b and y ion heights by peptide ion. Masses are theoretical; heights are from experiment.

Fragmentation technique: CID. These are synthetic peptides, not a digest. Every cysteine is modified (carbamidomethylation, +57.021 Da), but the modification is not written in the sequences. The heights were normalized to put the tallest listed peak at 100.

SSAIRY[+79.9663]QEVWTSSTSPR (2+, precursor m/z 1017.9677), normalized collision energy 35
359.19  10 b4, 460.25  8 y4
461.22  2 y8++, 508.22  6 b8++
510.76  1 y9++, 515.29  10 b5
547.28  13 y5, 557.75  2 b9++
634.32  27 y6, 639.31  2 y11++
650.79  2 b10++, 701.31  3 b11++
735.36  47 y7, 744.83  6 b12++
758.32  36 b6, 788.35  5 b13++
838.88  10 y13++, 882.39  5 b15++
886.38  29 b7, 895.42  23 y14++
921.44  100 y8, 930.94  34 y15++
974.45  39 y16++, 1114.49  86 b9
1149.55  11 y10, 1277.61  8 y11
1300.57  41 b10, 1401.62  5 b11
1488.65  5 b12, 1520.64  10 y12
1575.68  2 b13, 1763.76  2 b15
1860.82  3 b16

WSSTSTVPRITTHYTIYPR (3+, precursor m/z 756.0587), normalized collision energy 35
272.17  3 y2, 274.12  5 b2
325.19  2 y5++, 361.15  2 b3
435.24  5 y3, 462.20  2 b4
475.25  6 y7++, 501.75  2 b9++
525.77  4 y8++, 548.32  8 y4
549.23  3 b5, 558.30  1 b10++
576.30  3 y9++, 608.82  2 b11++
632.84  3 y10++, 649.37  24 y5
650.28  9 b6, 659.34  19 b12++
710.89  8 y11++, 727.87  8 b13++
749.35  1 b7, 759.41  5 y12++
808.95  28 y13++, 812.43  17 y6
846.40  1 b8, 859.93  38 b15++
902.99  36 y15++, 949.49  4 y7
953.51  31 y16++, 997.03  100 y17++
998.00  53 b17++, 1002.50  1 b9
1040.54  37 y18++, 1046.53  3 b18++
1050.54  3 y8, 1115.58  1 b10
1151.58  2 y9, 1264.67  1 y10
1317.68  1 b12

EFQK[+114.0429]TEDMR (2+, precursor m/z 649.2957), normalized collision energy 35
275.62  2 y4++, 277.12  2 b2
306.16  100 y2, 405.18  3 b3
421.19  23 y3, 447.21  6 y6++
511.24  23 y7++, 550.23  27 y4
584.77  16 y8++, 748.36  5 b5
877.41  4 b6, 893.41  29 y6
992.43  35 b7, 1021.47  6 y7
1123.47  5 b8

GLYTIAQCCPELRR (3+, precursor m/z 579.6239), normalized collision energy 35
171.11  2 b2, 334.18  5 b3
335.70  2 y5++, 415.72  3 y6++
435.22  8 b4, 495.73  5 y7++
548.31  16 b5, 559.76  22 y8++
573.35  6 y4, 595.28  69 y9++
619.34  3 b6, 651.82  36 y10++
702.35  63 y11++, 747.40  2 b7
783.88  100 y12++

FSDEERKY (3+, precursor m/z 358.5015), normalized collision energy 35
182.08  2 y1, 233.64  4 y3++
235.11  5 b2, 298.16  10 y4++
350.13  2 b3, 362.68  2 y5++
420.20  35 y6++, 463.71  100 y7++
466.28  1 y3, 479.18  2 b4

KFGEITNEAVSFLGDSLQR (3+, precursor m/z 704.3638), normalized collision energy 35
303.18  7 y2, 394.72  2 y7++
416.26  6 y3, 460.23  2 b8++
462.23  2 b4, 468.25  4 y8++
495.75  1 b9++, 503.29  10 y4
511.77  5 y9++, 545.28  4 b10++
561.30  1 y10++, 575.32  6 b5
588.80  3 b11++, 618.32  18 y5
661.34  2 y12++, 662.33  19 b12++
675.34  100 y6, 676.37  40 b6
718.87  21 b13++, 747.39  11 b14++
788.43  24 y7, 790.41  3 b7
804.90  12 b15++, 848.41  9 b16++
889.95  2 y16++, 904.96  9 b17++
919.45  1 b8, 935.49  6 y8
968.99  17 b18++, 990.49  3 b9
991.99  2 y18++, 1022.53  8 y9
1089.56  4 b10, 1121.59  1 y10
1176.59  3 b11, 1323.66  3 b12

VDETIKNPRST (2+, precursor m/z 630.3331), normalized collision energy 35
215.10  48 b2, 344.15  11 b3
363.20  15 y3, 445.19  11 b4
458.76  30 y8++, 460.25  67 y4
523.29  100 y9++, 527.29  22 b9++
558.28  30 b5, 570.80  26 b10++
574.29  100 y5, 580.80  67 y10++
686.37  4 b6, 702.39  81 y6
800.41  33 b7, 815.47  22 y7
897.47  7 b8, 916.52  7 y8
1045.56  33 y9

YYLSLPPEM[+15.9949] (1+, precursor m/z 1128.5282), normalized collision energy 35
392.15  2 y3, 489.20  100 y4
602.29  5 y5, 689.32  2 y6
802.40  2 y7, 963.48  4 b8

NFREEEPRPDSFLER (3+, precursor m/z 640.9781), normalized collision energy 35
529.75  2 b8++, 547.26  2 b4
558.79  100 y9++, 623.31  4 y10++
651.35  8 y5, 676.30  7 b5
687.84  3 y11++, 752.84  3 b12++
805.35  38 b6, 809.39  2 b13++
863.43  7 y7, 873.91  8 b14++

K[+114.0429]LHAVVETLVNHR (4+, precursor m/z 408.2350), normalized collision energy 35
142.75  1 y3+++, 156.59  4 y2++
175.12  4 y1, 213.61  7 y3++
247.15  5 b3++, 263.15  15 y4++
282.67  4 b4++, 290.16  4 y7+++
312.18  7 y2, 319.69  8 y5++
323.18  4 y8+++, 331.52  2 b8+++
332.20  8 b5++, 356.23  10 b2
369.22  2 b9+++, 370.21  14 y6++
379.88  53 y10+++, 381.73  6 b6++
426.22  57 y3, 434.74  12 y7++
440.25  6 b11+++, 446.26  9 b7++
463.27  5 y12+++, 484.27  35 y8++
485.94  3 b12+++, 493.29  5 b3
496.78  28 b8++, 525.29  100 y4
533.80  10 y9++, 553.32  19 b9++
564.33  3 b4, 569.32  20 y10++
602.86  2 b10++, 638.37  12 y5
659.88  1 b11++, 663.39  2 b5
694.39  4 y12++, 739.42  2 y6
762.46  1 b6, 868.46  1 y7
992.55  1 b8

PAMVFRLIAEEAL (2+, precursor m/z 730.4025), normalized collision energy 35
300.14  3 b3, 332.18  3 y3
399.21  3 b4, 461.22  4 y4
464.78  1 b8++, 500.29  4 b9++
532.26  9 y5, 546.27  3 b5
564.82  13 b10++, 629.34  69 b11++
645.35  5 y6, 646.36  2 y11++
664.86  100 b12++, 681.88  5 y12++
702.38  24 b6, 758.43  1 y7
815.46  5 b7, 914.53  4 y8
928.54  57 b8, 999.58  28 b9
1061.60  6 y9, 1128.62  19 b10
1160.67  3 y10, 1257.67  5 b11
1291.71  2 y11, 1328.70  1 b12